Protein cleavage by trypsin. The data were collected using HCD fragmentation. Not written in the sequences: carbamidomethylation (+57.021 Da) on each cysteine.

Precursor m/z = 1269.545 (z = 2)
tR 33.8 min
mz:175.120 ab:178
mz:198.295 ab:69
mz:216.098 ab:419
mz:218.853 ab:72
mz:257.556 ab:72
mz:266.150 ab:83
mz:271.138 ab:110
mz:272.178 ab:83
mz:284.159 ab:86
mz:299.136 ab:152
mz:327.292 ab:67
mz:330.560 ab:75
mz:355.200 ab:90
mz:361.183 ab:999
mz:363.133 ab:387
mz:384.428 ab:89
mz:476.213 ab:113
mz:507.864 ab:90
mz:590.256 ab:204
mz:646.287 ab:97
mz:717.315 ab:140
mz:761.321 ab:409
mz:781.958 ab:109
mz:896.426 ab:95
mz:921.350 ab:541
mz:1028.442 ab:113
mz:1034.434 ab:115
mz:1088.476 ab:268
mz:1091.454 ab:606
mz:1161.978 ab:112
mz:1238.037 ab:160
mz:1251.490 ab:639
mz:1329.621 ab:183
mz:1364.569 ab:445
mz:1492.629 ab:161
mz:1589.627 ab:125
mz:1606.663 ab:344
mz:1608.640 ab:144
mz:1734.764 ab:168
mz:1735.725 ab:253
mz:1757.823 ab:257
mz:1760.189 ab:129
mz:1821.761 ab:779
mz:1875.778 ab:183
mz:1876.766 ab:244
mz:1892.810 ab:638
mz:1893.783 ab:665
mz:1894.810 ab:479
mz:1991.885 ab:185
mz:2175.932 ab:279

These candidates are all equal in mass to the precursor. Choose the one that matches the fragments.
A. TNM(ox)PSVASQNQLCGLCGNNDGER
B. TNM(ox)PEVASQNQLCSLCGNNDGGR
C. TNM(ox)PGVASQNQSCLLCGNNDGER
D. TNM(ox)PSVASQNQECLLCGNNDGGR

A, sequence TNM(ox)PSVASQNQLCGLCGNNDGER. Tally of matched b and y ions: 22 for A, 7 for B, 12 for C and 14 for D.

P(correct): 99%
Peaks accounted for:
y1: 175.12
b2: 216.10
internal PSV-H2O: 266.15
internal PSV: 284.16
b3-CH4SO: 299.14
internal PSVA: 355.20
y3: 361.18
b3: 363.13
y4: 476.21
y5: 590.26
b6: 646.29
b7: 717.32
y7: 761.32
y8: 921.35
b10-H2O: 1028.44
y9: 1034.43
y20++: 1088.48
y10: 1091.45
y21++: 1161.98
y11: 1251.49
y12: 1364.57
y13: 1492.63
y14-NH3: 1589.63
y14: 1606.66
y16: 1821.76
y17-NH3: 1875.78
y17-NH3 isotope: 1876.77
y17: 1892.81
y18: 1991.89
y20: 2175.93